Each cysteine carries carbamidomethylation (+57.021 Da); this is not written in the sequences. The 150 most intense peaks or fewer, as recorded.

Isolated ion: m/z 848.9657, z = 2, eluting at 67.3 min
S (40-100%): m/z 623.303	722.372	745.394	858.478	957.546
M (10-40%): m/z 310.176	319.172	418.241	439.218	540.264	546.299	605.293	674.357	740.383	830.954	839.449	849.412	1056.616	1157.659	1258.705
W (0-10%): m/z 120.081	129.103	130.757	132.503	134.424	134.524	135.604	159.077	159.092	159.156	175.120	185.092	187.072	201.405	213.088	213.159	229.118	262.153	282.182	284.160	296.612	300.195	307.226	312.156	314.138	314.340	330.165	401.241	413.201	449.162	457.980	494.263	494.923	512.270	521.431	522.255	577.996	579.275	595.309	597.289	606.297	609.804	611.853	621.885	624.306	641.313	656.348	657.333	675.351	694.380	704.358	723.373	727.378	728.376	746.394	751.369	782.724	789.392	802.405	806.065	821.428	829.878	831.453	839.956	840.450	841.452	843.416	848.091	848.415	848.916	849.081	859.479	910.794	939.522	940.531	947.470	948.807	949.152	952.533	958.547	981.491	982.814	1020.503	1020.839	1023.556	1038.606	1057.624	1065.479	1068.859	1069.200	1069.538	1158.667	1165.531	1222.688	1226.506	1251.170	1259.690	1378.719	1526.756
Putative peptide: (pyro)-QVVETTVVLAQQVGSR (0.99)
Chemical formula: C73H125N21O25
Error: +0.8 ppm
Bond coverage: 13 of 15
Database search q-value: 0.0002
From protein: U2 snRNP component prp10 (prp10, Q10178)
Position in protein: 733-748
Protein's organism: Schizosaccharomyces pombe
Observed mass: 1695.917 Da
Ions assigned: y9 = 957.546, y8 = 858.478, b7-18 = 722.372, y7 = 745.394, b6-18 = 623.303, y10 = 1056.616, y6 = 674.357, b8 = 839.449, y3 = 319.172, y11 = 1157.659, b7 = 740.383, b4 = 439.218, y5 = 546.299, y12 = 1258.705, b3 = 310.176, y4 = 418.241, b5 = 540.264, b9 = 952.533, y9 13C = 958.547, b5-18 = 522.255, b7-18 13C = 723.373, VE internal = 229.118, b6 = 641.313, y8 13C = 859.479, y2 = 262.153, b8 13C = 840.450, y10 13C = 1057.624, y7 13C = 746.394, y11 13C = 1158.667, y6-17 = 657.333, b6-18 13C = 624.306, a5 = 512.270, a3 = 282.182, y13^2+ = 694.380, y6-18 = 656.348, y7-18 = 727.378, TTVV internal = 401.241, VET-18 internal = 312.156, VET internal = 330.165, b8 13C2 = 841.452, y1 = 175.120, y10-18 = 1038.606, VL internal = 213.159

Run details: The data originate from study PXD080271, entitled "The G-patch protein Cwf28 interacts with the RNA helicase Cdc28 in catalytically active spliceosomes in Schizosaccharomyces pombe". The sample was taken from Schizosaccharomyces pombe. The study asks which proteins associate with the essential fission yeast G-patch protein Cwf28, to place it within the spliceosome. Native Cwf28-containing complexes were isolated by tandem affinity purification from a TAP-tagged strain and identified by LC-MS/MS. Two biological replicates were each measured in technical duplicate, with no control pulldown. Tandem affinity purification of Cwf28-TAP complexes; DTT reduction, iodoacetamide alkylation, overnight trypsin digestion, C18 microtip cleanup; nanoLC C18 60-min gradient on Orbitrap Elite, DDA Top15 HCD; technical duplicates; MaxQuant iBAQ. Sample conditions: strain: h- cwf28-TAP::KanMX4; genotype: Cwf28 C-terminally TAP-tagged; material: tandem affinity purification eluate from cells; treatment: bait: Cwf28-TAP; medium: YE + 5S, 32 °C; extract: tandem affinity purification, tryptic digest. Proteins were proteolysed with trypsin. Fragmentation was carried out by HCD, with LTQ Orbitrap Elite as the instrument.